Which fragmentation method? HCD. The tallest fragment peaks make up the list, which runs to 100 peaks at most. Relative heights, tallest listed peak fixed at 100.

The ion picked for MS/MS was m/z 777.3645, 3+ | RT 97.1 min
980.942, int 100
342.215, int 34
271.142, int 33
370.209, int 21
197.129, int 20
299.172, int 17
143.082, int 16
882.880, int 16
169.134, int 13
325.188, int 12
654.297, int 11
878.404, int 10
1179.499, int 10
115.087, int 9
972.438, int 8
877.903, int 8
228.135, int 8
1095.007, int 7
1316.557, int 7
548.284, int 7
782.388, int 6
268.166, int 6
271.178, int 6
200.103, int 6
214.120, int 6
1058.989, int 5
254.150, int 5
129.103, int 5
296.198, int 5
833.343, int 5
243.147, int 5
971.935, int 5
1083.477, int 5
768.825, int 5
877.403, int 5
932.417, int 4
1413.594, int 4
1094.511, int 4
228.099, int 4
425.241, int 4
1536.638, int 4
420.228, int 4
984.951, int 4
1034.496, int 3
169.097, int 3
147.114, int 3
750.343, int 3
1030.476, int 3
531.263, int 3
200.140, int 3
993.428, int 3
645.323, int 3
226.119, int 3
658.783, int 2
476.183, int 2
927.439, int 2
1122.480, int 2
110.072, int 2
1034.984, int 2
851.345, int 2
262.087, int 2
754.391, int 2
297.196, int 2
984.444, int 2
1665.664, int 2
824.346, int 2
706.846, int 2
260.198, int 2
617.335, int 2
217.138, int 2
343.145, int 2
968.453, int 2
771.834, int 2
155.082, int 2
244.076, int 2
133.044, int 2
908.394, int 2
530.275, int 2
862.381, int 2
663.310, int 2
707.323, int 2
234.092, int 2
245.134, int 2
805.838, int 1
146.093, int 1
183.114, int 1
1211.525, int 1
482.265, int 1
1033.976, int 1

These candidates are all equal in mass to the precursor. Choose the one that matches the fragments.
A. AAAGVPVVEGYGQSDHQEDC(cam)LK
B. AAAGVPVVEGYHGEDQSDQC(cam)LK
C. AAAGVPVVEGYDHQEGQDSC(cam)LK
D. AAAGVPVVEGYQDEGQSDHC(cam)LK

(B)

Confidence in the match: 0.99
Fragment matches:
110.072 → imm H
115.087 → a2
129.103 → y1-H2O
133.044 → imm C(cam)
143.082 → b2
147.114 → y1
169.134 → VP-CO internal
197.129 → VP internal
200.103 → AAG internal
214.120 → b3
228.135 → AGV internal
243.147 → a4
254.150 → GVP internal
260.198 → y2
271.142 → b4
296.198 → VPV internal
299.172 → AAGV internal
325.188 → AGVP internal
342.215 → a5
370.209 → b5
420.228 → y3
425.241 → PVVE internal
482.265 → PVVEG internal
530.275 → y4-H2O
531.263 → y4-NH3
548.284 → y4
645.323 → PVVEGY internal
658.783 → y11++
663.310 → y5
750.343 → y6
768.825 → y13++
824.346 → y14-H2O++
833.343 → y14++
878.404 → y7
882.880 → y15++
932.417 → y16++
971.935 → y17-H2O++
972.438 → y17-NH3++
980.942 → y17++
993.428 → y8
1030.476 → y18++
1058.989 → y19++
1083.477 → b21-H2O++
1094.511 → y20++
1095.007 → y20++ 13C
1122.480 → y9
1179.499 → y10
1316.557 → y11
1536.638 → y13
1665.664 → y14